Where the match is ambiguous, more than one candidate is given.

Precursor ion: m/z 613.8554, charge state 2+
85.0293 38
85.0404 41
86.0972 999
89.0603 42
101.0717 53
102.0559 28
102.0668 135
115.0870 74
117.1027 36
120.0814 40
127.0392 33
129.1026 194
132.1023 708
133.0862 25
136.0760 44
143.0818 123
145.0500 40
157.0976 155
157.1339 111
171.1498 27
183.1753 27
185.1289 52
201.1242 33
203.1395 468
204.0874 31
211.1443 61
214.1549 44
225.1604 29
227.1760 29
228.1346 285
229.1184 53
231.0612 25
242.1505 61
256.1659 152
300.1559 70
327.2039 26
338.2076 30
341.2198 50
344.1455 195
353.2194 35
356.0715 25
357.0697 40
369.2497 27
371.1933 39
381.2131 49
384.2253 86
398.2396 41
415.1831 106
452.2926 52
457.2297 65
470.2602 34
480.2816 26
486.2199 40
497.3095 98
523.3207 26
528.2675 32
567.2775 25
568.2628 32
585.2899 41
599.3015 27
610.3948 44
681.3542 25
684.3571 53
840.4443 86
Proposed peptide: GVVQILDDLAAL (99%)
Elemental formula: C55H95N13O18; Protein match: Viral histone-like protein (hupB, A0A0K2GIF8); Location: 24-35; Organism: Nitrospira moscoviensis; Cleavage: one end was not made by the enzyme; Residues the ladder does not order: G1-V2, L9-A10
Annotation: 86.0972 [Imm-L/I] | 101.0717 [Imm-Q] | 115.0870 [internal AA-CO] | 129.1026 [a2] | 132.1023 [y1] | 143.0818 [internal AA] | 157.0976 [b2] | 185.1289 [y2-H2O] | 201.1242 [internal LD-CO] | 203.1395 [y2] | 214.1549 [internal QI-CO] | 227.1760 [internal IL] | 228.1346 [internal VQ] | 229.1184 [internal LD] | 231.0612 [internal DD] | 242.1505 [internal QI] | 256.1659 [b3] | 300.1559 [internal DLA] | 327.2039 [internal VVQ] | 341.2198 [internal VQI] | 344.1455 [internal LDD] | 369.2497 [y4-H2O] | 371.1933 [internal DLAA] | 384.2253 [b4] | 415.1831 [internal DDLA] | 457.2297 [internal ILDD] | 470.2602 [internal QILD] | 480.2816 [b5-NH3] | 497.3095 [b5] | 599.3015 [y6-H2O] | 610.3948 [b6] | 840.4443 [b8]

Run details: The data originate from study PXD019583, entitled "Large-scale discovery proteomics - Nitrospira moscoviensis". Sampled organism(s): Nitrospira moscoviensis. Protein cleavage by trypsin. The spectra were recorded on Q Exactive.